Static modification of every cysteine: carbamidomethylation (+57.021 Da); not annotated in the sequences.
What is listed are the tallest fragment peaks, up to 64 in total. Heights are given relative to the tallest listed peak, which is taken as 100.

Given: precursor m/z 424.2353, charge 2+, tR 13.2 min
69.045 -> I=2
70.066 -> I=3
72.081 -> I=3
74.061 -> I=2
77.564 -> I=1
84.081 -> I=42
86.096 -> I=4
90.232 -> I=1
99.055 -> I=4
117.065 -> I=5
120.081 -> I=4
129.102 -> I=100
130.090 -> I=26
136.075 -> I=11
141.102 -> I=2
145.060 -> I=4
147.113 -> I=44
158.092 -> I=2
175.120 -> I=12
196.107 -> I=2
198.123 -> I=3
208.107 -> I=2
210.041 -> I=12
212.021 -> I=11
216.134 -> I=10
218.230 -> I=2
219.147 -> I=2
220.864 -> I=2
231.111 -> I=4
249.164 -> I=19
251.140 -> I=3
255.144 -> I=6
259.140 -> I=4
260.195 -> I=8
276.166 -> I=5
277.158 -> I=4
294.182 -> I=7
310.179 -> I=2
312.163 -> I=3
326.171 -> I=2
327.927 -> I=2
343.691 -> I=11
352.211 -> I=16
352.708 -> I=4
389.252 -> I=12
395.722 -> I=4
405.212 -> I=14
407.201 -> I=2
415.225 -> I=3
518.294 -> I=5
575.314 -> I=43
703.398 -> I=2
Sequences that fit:
- GSKGELTR, probability 99%
Calculated mass: 846.4559 Da | Bonds covered: 7 of 7 | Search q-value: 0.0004 | Source protein: Large ribosomal subunit protein uL6 (rplF, Q97SU7) | Precursor neutral mass: 846.456 Da | Residues whose order the peaks leave open: none
Fragment annotation: 74.061: T immonium; 84.081: K-NH3 immonium; 86.096: L/I immonium; 117.065: a2; 145.060: b2; 158.092: y1-NH3; 175.120: y1; 251.140: y4-NH3²⁺; 255.144: b3-H2O; 259.140: y2-NH3; 276.166: y2; 312.163: b4-H2O; 343.691: y6-NH3²⁺; 352.211: y6²⁺; 389.252: y3; 395.722: y7²⁺; 415.225: p-H2O²⁺; 518.294: y4; 575.314: y5; 703.398: y6

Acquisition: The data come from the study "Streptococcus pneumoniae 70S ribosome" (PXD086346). Sample: Streptococcus pneumoniae TIGR4. Sample details: strain: TIGR4; material: purified 70S ribosome; extract: in-gel trypsin digest, three gel slices. The peptides come from proteins digested with trypsin. Recorded on Q Exactive HF.